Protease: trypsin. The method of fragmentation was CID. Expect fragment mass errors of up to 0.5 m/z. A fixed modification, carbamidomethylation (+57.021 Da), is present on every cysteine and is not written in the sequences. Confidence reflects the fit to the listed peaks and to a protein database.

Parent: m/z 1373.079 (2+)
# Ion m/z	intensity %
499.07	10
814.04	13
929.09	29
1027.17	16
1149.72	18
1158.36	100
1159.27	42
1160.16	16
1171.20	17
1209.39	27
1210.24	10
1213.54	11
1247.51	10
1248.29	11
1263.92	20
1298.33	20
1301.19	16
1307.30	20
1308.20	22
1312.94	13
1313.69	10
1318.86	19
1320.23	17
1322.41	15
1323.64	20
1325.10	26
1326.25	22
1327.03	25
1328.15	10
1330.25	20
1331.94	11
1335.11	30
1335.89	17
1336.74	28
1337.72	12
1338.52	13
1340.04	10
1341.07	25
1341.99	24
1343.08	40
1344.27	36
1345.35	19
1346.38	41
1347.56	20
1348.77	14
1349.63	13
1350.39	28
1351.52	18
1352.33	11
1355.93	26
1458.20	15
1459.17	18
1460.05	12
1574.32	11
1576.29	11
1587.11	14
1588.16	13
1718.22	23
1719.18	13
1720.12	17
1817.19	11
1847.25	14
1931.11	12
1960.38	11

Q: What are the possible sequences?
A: AEQTPEELEMEDGDEIDAMLHQTGG (99%)

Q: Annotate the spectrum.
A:
499.07: y5
814.04: y8
929.09: y9
1027.17: b9
1158.36: b10 or y21++
1171.20: y11
1335.11: b24++
1458.20: y14
1459.17: b13
1460.05: b13 iso1
1574.32: b14
1718.22: y16
1719.18: y16 iso1
1960.38: y18

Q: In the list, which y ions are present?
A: y5, y8, y9, y11, y14, y16 and y18.

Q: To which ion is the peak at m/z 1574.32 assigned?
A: That peak, m/z 1574.32, is b14: the first 14 residues (AEQTPEELEMEDGD), charge 1+.

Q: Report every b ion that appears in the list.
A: b9, b13, b14 and b24.